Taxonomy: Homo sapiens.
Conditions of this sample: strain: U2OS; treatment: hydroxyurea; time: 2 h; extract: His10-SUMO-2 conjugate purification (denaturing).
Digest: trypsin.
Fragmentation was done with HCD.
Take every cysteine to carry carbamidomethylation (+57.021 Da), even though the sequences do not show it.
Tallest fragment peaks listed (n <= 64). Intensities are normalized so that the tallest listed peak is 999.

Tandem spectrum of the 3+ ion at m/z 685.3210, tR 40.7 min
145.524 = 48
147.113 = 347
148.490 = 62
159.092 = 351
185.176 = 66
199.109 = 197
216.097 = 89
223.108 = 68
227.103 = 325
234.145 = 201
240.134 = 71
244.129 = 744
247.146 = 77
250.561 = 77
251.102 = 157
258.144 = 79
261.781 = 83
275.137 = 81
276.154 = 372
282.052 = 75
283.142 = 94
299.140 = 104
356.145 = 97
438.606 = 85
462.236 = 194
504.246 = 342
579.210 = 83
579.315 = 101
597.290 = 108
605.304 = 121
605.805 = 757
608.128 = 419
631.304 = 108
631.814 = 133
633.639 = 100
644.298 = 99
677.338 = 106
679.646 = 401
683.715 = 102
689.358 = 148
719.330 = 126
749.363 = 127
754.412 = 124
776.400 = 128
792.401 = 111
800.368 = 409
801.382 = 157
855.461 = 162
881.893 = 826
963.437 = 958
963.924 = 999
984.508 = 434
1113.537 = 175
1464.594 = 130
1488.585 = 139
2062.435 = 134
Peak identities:
147.113 → y1
276.154 → y2
462.236 → y3
677.338 → y5
776.400 → y6
800.368 → y12++
881.893 → y13++
963.437 → y14++
258.144 → y2-H2O
223.108 → y3-NH3++
275.137 → b2-NH3
679.646 → parent-NH3+++
159.092 → W immonium
Possible sequences:
1. KYYYNCRTEVSQWEK, firm
Formula: C92H132N24O28S
Theoretical neutral mass: 2052.9364 Da
Precursor mass error: +2.3 ppm
Bond coverage: 8 of 14
From protein: WW domain-containing adapter protein with coiled-coil (WAC, Q9BTA9)
Protein positions: 145-159
Taxon: Homo sapiens
Neutral mass: 2052.941 Da